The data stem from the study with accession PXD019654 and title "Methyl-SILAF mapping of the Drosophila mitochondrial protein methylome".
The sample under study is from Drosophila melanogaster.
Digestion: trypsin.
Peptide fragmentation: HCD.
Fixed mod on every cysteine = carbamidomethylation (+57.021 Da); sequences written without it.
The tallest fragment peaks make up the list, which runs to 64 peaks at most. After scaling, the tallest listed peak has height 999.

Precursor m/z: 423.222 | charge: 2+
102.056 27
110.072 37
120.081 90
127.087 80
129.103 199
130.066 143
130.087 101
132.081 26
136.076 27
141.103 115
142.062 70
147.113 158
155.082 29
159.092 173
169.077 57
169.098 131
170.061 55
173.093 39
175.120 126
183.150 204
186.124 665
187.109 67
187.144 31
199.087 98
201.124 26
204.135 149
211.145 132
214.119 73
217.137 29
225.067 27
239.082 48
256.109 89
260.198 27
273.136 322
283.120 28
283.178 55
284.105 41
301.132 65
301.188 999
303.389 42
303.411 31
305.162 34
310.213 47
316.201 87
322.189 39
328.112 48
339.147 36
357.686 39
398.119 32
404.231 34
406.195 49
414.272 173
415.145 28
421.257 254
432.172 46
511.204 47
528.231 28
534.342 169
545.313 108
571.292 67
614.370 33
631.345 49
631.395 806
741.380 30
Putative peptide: NWMIPGK
Estimated confidence: 99%
Chemical formula: C39H60N10O9S
Calculated mass: 844.4265 Da
Intensity explained: 48%
Bonds covered: 5 of 6
Peak assignments:
301.19,y3
186.12,y2-H2O
273.14,a2
129.10,y1-H2O
414.27,y4
159.09,Imm-W
147.11,y1
204.14,y2
545.31,y5
130.09,y1-NH3
187.11,y2-NH3
301.13,b2
283.18,y3-H2O
432.17,b3
284.11,b2-NH3
357.69,y6-NH3^2+
415.15,b3-NH3
283.12,b2-H2O
528.23,b4-NH3